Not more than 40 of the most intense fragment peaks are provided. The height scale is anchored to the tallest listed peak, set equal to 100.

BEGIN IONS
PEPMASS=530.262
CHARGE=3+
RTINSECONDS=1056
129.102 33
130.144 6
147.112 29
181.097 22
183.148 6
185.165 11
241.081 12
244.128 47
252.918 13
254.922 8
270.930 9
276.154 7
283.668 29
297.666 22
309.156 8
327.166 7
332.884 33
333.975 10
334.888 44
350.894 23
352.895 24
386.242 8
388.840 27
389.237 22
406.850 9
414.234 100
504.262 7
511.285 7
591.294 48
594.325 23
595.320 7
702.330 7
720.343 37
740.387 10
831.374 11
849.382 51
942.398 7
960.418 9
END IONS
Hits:
1) KDAVPTQEESDLEK | firm
Modified residues: none
Formula: C66H109N17O28
Monoisotopic mass: 1587.7628 Da
Backbone bonds with an ion: 10 of 13
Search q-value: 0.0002
Annotated peaks:
129.102 → y1-H2O+
147.112 → y1+
244.128 → b2+
276.154 → y2+
297.666 → b6-H2O++
309.156 → int(PTQ-H2O)
327.166 → int(PTQ)
389.237 → y3+
414.234 → b4+
504.262 → y4+
511.285 → b5+
591.294 → y5+
594.325 → b6-H2O+
702.330 → y6-H2O+
720.343 → y6+
740.387 → b7+
831.374 → y7-H2O+
849.382 → y7+
960.418 → y8-NH3+

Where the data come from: Sample source (organism): Xenopus laevis. Proteins were subjected to digestion with trypsin. Spectra were acquired on Q Exactive Plus.